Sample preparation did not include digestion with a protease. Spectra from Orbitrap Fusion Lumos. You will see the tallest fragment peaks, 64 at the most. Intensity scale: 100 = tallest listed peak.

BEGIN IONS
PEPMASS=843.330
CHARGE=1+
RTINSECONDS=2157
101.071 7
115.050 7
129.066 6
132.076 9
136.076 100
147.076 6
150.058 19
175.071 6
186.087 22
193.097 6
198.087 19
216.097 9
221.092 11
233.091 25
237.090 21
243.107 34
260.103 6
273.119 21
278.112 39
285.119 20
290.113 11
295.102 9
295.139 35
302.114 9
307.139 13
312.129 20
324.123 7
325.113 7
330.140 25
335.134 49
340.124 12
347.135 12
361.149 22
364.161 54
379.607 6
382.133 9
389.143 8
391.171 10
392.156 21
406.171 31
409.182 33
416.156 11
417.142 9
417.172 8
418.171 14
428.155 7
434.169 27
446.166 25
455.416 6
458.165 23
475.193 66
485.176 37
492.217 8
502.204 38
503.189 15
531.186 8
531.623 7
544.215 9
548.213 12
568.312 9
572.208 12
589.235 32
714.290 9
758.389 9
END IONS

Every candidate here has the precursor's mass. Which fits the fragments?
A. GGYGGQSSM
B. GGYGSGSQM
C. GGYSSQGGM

Option A. Matched b and y ions per candidate: 7 for A, 4 for B and 4 for C.

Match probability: 0.99
Interpreted peaks: y1 (150.058), y2 (237.090), y3 (324.123), b2 (115.050), b3 (278.112), b4 (335.134), b5 (392.156), y4-H2O (434.169), y6-H2O (548.213), b6-H2O (502.204), b6-NH3 (503.189), b7-H2O (589.235), a4 (307.139), a5 (364.161), internal GGQ (243.107), internal GQS (273.119), internal GGQS (330.140), internal YGGQ (406.171), Q immonium (101.071), Y immonium (136.076)